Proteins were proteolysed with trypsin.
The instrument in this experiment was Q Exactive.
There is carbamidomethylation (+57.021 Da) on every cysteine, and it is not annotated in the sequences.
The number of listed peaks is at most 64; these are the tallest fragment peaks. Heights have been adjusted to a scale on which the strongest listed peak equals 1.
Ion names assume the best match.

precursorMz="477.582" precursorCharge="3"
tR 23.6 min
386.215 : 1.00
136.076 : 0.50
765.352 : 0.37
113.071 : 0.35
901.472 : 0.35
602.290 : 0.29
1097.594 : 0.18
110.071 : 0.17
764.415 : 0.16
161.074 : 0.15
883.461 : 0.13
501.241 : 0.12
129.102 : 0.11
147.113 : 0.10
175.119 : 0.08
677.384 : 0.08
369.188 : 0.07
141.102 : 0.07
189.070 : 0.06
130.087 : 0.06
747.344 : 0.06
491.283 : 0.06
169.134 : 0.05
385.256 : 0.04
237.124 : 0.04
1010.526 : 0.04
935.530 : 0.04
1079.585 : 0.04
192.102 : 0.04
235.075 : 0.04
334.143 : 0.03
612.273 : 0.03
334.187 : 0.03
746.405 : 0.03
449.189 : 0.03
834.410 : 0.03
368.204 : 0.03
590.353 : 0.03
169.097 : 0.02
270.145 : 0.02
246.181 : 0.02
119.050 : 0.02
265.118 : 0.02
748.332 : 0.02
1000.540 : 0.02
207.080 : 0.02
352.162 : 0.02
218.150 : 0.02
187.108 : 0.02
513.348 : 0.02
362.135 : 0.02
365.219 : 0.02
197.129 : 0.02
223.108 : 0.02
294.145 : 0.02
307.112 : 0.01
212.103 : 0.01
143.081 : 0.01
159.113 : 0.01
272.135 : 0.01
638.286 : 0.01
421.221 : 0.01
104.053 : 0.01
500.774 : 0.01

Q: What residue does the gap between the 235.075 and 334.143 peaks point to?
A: The observed gap, 99.068, agrees with the residue mass of valine (V), 99.068.

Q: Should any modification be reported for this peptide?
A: Yes, this peptide carries oxidation on M1.

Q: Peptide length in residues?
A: 14 residues in total.

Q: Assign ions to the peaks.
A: 147.113 is y1, 246.181 is y2, 491.283 is y5, 590.353 is y6, 677.384 is y7, 764.415 is y8, 901.472 is y9, 1000.540 is y10, 500.774 is y10(2+), 1097.594 is y11, 235.075 is b2, 334.143 is b3, 129.102 is y1-18, 130.087 is y1-17, 746.405 is y8-18, 883.461 is y9-18, 1079.585 is y11-18, 270.145 is b3-64, 207.080 is a2, 334.187 is internal PVH, 421.221 is internal PVHS, 104.053 is immonium M, 110.071 is immonium H

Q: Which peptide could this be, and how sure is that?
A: {"M(+15.99)SVPVHSSVSGTVK": "high, 99%"}
Probably mixed in: GMYTDPNR, 2+, precursor 477.21. Ions: 175.119 is y1, 189.070 is b2, 386.215 is y3, 501.241 is y4, 602.290 is y5, 765.352 is y6